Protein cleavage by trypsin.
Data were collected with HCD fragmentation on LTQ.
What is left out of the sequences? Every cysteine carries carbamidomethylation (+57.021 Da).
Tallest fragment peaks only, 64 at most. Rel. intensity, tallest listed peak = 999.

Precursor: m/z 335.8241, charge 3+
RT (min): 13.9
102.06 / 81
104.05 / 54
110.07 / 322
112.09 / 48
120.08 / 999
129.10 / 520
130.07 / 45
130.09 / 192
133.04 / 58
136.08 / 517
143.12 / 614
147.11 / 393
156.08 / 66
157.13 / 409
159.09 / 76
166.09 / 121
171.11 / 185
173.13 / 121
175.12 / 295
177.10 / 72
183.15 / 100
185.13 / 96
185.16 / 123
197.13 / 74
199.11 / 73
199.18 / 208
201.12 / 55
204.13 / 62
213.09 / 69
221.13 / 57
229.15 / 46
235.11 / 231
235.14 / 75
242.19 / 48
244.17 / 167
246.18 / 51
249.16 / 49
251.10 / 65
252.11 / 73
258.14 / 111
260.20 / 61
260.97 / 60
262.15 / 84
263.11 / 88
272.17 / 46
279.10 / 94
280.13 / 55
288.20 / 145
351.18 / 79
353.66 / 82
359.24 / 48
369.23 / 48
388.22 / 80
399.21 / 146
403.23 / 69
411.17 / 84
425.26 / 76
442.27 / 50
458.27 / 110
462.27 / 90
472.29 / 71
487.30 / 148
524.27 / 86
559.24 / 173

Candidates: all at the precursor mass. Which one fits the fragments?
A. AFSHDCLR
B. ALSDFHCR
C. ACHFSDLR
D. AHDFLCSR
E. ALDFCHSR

The answer is E.

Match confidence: 99%
Interpreted peaks: 120.08 [imm(F)] | 157.13 [a(2)] | 110.07 [imm(H)] | 175.12 [y(1)] | 559.24 [y(4)] | 399.21 [y(3)] | 185.13 [b(2)] | 411.17 [y(6)²⁺] | 262.15 [y(2)] | 353.66 [y(5)²⁺] | 133.04 [imm(C(cam))] | 280.13 [y(4)²⁺] | 112.09 [imm(R-NH3)]